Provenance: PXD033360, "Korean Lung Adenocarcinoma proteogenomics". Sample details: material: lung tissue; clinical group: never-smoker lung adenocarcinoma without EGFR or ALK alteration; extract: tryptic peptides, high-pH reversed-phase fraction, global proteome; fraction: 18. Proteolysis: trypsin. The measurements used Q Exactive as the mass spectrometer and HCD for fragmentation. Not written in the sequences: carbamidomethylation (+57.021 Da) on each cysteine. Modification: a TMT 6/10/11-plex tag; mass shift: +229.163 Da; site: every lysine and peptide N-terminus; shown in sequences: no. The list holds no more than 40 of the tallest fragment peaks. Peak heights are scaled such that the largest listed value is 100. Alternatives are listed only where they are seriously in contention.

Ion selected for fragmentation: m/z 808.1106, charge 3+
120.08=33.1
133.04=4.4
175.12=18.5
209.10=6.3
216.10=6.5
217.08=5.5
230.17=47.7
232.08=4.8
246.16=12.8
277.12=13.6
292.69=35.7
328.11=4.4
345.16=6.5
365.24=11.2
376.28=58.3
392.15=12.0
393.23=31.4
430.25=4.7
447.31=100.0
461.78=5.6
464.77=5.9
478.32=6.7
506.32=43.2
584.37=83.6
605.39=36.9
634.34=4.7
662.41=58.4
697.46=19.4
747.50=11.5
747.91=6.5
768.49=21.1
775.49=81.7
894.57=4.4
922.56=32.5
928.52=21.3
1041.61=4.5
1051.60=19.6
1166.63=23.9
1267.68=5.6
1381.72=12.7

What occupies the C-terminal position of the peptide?
K (lysine).

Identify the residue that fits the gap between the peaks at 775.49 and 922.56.
They sit 147.07 apart, and that matches phenylalanine (F) (residue mass 147.07).

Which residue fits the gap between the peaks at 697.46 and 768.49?
It works out to 71.03, which fits alanine (A) (residue mass 71.04).

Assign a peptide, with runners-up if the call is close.
- YLVGLFEDTNLCAIHAK (high, 99%)

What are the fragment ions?
120.08 [F immonium]; 133.04 [C(cam) immonium]; 209.10 [internal HA]; 216.10 [internal TN]; 217.08 [internal DT]; 230.17 [whole tag]; 232.08 [internal CA]; 277.12 [internal FE]; 292.69 [y3^2]; 345.16 [internal LCA]; 365.24 [a1]; 376.28 [y1]; 392.15 [internal FED]; 393.23 [b1]; 447.31 [y2]; 464.77 [y6^2]; 478.32 [a2]; 506.32 [b2]; 584.37 [y3]; 605.39 [b3]; 662.41 [b4]; 697.46 [y4]; 747.50 [a5]; 768.49 [y5]; 775.49 [b5]; 894.57 [a6]; 922.56 [b6]; 928.52 [y6]; 1041.61 [y7]; 1051.60 [b7]; 1166.63 [b8]; 1267.68 [b9]; 1381.72 [b10]